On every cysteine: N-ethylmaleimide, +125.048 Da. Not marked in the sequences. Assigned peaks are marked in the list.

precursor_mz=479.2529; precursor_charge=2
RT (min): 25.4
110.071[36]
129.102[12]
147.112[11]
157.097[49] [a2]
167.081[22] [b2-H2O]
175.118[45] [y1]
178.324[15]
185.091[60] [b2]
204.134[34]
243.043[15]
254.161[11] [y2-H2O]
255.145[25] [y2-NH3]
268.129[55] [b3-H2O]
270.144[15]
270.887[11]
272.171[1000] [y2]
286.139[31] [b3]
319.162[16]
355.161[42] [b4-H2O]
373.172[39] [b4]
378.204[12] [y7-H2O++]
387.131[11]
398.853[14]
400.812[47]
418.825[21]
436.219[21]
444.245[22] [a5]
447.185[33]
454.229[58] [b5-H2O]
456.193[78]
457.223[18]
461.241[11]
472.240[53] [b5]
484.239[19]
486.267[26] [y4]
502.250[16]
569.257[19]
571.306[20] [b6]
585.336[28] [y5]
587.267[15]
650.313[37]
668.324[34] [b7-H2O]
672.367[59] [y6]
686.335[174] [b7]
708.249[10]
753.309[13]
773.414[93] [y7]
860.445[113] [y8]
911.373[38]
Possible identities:
1. PSTSVVDPR	0.99
Theoretical neutral mass: 956.4927 Da | Precursor error: -1.5 ppm | Explained intensity: 78% | Bond coverage: 8 of 8 | Residues the ladder does not order: none

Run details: Organisms in this study: Yarrowia lipolytica and Rhodotorula toruloides. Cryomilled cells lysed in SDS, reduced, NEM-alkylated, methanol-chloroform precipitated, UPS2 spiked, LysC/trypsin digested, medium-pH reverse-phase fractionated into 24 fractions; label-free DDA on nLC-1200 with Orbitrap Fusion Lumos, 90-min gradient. The sample: strain: IFO0880; material: cells; method: label-free data-dependent acquisition, Orbitrap Fusion Lumos. Digested with trypsin. The fragments were produced by HCD.